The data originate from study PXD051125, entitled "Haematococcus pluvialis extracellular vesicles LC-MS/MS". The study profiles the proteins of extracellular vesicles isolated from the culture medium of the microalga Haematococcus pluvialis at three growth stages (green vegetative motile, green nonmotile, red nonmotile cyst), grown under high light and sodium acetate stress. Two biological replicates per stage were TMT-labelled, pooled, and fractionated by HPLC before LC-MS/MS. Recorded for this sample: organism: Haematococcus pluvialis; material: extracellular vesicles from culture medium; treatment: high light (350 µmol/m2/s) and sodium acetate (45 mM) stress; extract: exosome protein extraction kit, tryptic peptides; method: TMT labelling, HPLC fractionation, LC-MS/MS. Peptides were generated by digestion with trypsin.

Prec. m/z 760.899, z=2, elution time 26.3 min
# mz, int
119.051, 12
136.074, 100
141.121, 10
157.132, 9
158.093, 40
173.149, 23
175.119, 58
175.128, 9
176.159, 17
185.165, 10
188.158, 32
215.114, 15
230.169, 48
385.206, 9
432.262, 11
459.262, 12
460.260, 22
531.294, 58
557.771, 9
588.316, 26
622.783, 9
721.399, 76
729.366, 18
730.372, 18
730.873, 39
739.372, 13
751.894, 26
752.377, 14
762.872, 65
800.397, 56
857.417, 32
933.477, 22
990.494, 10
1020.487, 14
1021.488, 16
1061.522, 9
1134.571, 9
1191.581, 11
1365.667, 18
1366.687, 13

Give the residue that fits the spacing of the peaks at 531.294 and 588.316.
The observed gap, 57.022, agrees with the residue mass of glycine (G), 57.021.

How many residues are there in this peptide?
It has 13 residues.

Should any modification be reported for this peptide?
Yes. Modification(s): a TMT 6/10/11-plex tag on the N-terminus.

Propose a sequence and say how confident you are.
[TMT6plex]-TEAGPDGYLVGGR
ID confidence: secure, 99%

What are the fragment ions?
136.074 → immonium Y
158.093 → y1-NH3
175.119 → y1
215.114 → y2-NH3
230.169 → intact tag
432.262 → a2
460.260 → b2
531.294 → b3
588.316 → b4
721.399 → y7
751.894 → parent-H2O++
752.377 → parent-NH3++
800.397 → b6
857.417 → b7
933.477 → y9
990.494 → y10
1020.487 → b8
1021.488 → b8 iso1
1061.522 → y11

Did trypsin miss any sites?
No, none.

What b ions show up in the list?
b2, b3, b4, b6, b7 and b8.

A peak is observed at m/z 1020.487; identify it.
The signal at m/z 1020.487 is annotated b8: the first 8 residues (TEAGPDGY), charge 1+.